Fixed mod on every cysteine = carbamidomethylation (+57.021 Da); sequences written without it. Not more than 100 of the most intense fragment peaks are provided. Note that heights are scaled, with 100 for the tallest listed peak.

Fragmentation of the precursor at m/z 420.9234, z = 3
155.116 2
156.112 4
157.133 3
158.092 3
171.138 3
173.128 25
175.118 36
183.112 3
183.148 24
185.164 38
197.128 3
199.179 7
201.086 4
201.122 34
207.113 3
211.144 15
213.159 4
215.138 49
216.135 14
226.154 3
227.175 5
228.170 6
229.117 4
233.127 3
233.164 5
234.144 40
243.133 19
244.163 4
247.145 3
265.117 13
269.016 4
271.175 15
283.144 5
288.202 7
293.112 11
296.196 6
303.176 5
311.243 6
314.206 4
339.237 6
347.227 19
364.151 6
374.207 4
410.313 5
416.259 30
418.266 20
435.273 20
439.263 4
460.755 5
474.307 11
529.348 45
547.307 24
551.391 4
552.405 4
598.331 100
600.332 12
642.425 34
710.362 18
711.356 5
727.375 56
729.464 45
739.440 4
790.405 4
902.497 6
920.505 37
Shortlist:
- LVKPLYEALSK - 0.99
PTMs: none
Intensity explained: 30%
Cleavages seen: 7 of 10
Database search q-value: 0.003
Observed mass: 1259.748 Da
Order not shown by the fragments: L1-V2, P4-L5, S10-K11
Fragment ions:
| m/z | ion |
|---|---|
| 185.164 | a2 |
| 201.122 | y4-NH3^2+ |
| 211.144 | b4-NH3^2+ |
| 213.159 | b2 |
| 216.135 | y2-H2O |
| 234.144 | y2 |
| 339.237 | KPL internal |
| 347.227 | y3 |
| 364.151 | YEA internal |
| 374.207 | PLY internal |
| 418.266 | y4 |
| 460.755 | y8^2+ |
| 547.307 | y5 |
| 551.391 | b5 |
| 710.362 | y6 |
| 902.497 | y8-H2O |
| 920.505 | y8 |

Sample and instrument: The digestion used trypsin. Analysis was carried out on Q Exactive.